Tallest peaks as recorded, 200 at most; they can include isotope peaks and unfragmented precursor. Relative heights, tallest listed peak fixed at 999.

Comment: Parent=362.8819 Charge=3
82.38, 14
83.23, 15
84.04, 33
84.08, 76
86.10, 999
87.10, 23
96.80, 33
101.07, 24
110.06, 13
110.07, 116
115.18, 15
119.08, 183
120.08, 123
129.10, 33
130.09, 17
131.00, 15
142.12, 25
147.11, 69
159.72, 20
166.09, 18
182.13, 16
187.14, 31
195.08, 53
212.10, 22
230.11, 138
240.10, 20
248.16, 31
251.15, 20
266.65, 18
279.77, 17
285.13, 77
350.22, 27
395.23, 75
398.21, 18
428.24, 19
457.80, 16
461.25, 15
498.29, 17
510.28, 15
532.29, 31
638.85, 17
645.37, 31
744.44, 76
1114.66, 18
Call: ITQVLHFTK (very high, 99%)
Mods: none; Molecular formula: C51H83N13O13; Precursor mass error: +0.5 ppm; Share of listed intensity explained: 79%; Bonds covered: 6 of 8; Measured neutral mass: 1085.624 Da; Stretches of unproven order: I1-Q3
What each peak is: 147.11 y1 | 248.16 y2 | 395.23 y3 | 532.29 y4 | 266.65 y4^2 | 645.37 y5 | 744.44 y6 | 129.10 y1-H2O | 130.09 y1-NH3 | 428.24 y7-NH3^2 | 187.14 a2 | 212.10 internal-TQ-H2O | 230.11 internal-TQ | 251.15 internal-LH | 285.13 internal-HF | 350.22 internal-VLH | 84.04 Q-NH3 immonium | 84.08 K-NH3 immonium | 86.10 L/I immonium | 101.07 Q immonium | 110.07 H immonium | 120.08 F immonium | 87.10 L/I immonium M+1

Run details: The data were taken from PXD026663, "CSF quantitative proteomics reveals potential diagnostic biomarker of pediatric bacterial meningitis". Sample source (organism): Homo sapiens. Experimental condition: material: cerebrospinal fluid. For digestion, trypsin was used. Instrument | Q Exactive. Multiply charged fragments may be listed at their singly charged m/z, since the data were charge-deconvoluted.